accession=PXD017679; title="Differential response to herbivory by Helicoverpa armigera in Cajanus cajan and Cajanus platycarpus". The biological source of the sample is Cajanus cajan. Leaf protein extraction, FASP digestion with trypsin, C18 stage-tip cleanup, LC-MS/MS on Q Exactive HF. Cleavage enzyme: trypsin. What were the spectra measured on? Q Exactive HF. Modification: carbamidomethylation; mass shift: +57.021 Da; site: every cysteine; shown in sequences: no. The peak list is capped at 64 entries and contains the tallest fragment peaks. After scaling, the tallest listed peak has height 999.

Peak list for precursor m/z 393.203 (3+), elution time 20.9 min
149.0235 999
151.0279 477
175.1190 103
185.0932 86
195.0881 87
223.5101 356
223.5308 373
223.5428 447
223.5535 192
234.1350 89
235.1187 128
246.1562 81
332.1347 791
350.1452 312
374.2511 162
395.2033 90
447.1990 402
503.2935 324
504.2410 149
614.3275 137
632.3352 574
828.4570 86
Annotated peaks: 374.2511 = y_3 | 503.2935 = y_4 | 632.3352 = y_5 | 828.4570 = y_7 | 235.1187 = b_2 | 350.1452 = b_3 | 447.1990 = b_4 | 614.3275 = y_5-H2O | 332.1347 = b_3-H2O
Suggested sequence: HPDPVEEARK
Chance of being right: 0.99
Elemental formula: C50H80N16O17
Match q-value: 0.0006
Organism: Cajanus cajan
Precursor neutral mass: 1176.587 Da
Residues whose order the peaks leave open: H1-P2, A8-K10